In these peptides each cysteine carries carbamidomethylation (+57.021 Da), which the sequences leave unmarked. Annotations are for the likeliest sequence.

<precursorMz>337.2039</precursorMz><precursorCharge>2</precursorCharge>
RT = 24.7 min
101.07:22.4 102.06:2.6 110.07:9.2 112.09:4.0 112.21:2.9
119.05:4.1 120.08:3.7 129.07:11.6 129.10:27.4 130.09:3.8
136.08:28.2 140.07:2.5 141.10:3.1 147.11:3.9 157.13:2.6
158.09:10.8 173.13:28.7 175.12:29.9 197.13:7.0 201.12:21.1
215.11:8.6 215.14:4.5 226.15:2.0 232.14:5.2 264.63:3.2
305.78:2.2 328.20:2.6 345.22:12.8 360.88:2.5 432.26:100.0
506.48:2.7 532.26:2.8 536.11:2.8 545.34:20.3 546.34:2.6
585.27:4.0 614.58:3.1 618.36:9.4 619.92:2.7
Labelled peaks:
m/z 101.07: a_2
m/z 112.09: imm R-17
m/z 129.07: b_2
m/z 158.09: y_1-17
m/z 173.13: int. IS-28
m/z 175.12: y_1
m/z 201.12: int. IS
m/z 215.11: y_2-17
m/z 232.14: y_2
m/z 328.20: parent-18^2
m/z 345.22: y_3
m/z 432.26: y_4
m/z 545.34: y_5
Candidates: {"GAISIGR": "firm, 99%"}
Mods: none
Backbone bonds with an ion: 5 of 6
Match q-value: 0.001
Neutral mass: 672.393 Da
Order not fixed by the main ion series: G1-A2

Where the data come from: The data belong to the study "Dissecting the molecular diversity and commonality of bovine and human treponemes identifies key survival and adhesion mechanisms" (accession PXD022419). Sample conditions: organism: Treponema pedis; material: cell pellet. Digestion enzyme: trypsin. Acquisition was done on Q Exactive.